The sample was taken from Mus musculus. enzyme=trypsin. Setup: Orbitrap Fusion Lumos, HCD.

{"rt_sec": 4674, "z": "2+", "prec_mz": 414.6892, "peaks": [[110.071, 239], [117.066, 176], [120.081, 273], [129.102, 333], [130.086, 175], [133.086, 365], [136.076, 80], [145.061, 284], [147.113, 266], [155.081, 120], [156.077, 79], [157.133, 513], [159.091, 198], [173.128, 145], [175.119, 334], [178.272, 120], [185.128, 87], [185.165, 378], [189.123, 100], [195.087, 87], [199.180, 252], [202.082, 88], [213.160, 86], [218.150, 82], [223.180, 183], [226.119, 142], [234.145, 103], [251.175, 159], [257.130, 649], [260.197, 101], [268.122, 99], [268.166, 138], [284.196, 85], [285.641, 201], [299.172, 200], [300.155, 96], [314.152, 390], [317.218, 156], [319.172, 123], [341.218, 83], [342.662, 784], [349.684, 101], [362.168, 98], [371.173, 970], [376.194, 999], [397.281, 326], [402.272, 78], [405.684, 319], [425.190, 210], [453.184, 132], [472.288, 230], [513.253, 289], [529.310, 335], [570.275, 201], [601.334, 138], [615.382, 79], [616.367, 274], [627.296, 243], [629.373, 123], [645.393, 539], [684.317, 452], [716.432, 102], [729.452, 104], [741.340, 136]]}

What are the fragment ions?
175.119: y1 | 319.172: y3 | 376.194: y4 | 513.253: y5 | 257.130: y5^2 | 570.275: y6 | 285.641: y6^2 | 627.296: y7 | 314.152: y7^2 | 684.317: y8 | 342.662: y8^2 | 741.340: y9 | 371.173: y9^2 | 145.061: b2 | 202.082: b3 | 453.184: b6 | 362.168: y9-18^2 | 117.066: a2 | 425.190: a6 | 405.684: parent-18^2 | 195.087: int(GH) | 110.071: imm H

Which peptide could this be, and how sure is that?
SGGGGHGGSR
Conf.: 0.99
Next best: none found

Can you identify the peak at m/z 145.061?
The peak at m/z 145.061 is b2: the first 2 residues (SG), charge 1+.

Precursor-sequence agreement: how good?
The calculated m/z equals 414.6890; accordingly, the error equals +0.5 ppm.

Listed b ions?
b2, b3 and b6.